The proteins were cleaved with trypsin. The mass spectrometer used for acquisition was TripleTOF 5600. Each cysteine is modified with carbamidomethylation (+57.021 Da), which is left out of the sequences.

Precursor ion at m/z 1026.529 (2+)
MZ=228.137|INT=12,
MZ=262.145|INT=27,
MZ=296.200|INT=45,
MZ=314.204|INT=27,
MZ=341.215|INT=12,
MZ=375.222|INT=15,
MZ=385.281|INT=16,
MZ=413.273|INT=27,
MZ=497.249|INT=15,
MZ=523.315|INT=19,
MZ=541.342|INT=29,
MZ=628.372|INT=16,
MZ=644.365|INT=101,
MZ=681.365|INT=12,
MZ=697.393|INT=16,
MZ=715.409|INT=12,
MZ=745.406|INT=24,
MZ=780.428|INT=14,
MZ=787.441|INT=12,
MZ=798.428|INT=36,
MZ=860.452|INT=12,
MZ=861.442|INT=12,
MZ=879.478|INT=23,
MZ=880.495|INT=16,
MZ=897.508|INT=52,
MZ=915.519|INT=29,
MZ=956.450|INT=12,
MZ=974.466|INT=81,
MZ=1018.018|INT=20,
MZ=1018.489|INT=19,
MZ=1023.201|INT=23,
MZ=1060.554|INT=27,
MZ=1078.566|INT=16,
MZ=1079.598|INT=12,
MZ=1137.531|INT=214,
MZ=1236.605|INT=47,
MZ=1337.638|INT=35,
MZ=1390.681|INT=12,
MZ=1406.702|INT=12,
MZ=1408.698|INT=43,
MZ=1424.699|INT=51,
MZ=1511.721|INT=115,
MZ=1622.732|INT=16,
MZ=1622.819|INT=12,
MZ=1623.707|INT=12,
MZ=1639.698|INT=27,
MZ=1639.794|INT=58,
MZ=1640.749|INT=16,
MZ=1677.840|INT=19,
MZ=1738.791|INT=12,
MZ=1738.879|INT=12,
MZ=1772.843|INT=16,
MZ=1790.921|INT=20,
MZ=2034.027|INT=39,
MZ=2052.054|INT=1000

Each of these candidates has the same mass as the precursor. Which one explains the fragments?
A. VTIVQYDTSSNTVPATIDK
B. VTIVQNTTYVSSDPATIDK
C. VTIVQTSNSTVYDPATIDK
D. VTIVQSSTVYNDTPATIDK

(D)
Matched fragment ions of the b and y series: 12 for A, 12 for B, 12 for C and 23 for D.

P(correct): 0.95
Identified fragments: y2 at 262.145, b3-H2O at 296.200, b3 at 314.204, y3 at 375.222, a4 at 385.281, b4 at 413.273, b5-H2O at 523.315, b5 at 541.342, b6 at 628.372, y6 at 644.365, b7-H2O at 697.393, b7 at 715.409, y7 at 745.406, b8-H2O at 798.428, y8 at 860.452, b9-H2O at 897.508, b9 at 915.519, y9-H2O at 956.450, y9 at 974.466, precursor-NH3++ at 1018.018, b10-H2O at 1060.554, b10 at 1078.566, y10 at 1137.531, y11 at 1236.605, y12 at 1337.638, b13-H2O at 1390.681, y13-H2O at 1406.702, b13 at 1408.698, y13 at 1424.699, y14 at 1511.721, y15-NH3 at 1622.732, y15 at 1639.794, b16 at 1677.840, y16 at 1738.879, b17 at 1790.921, precursor at 2052.054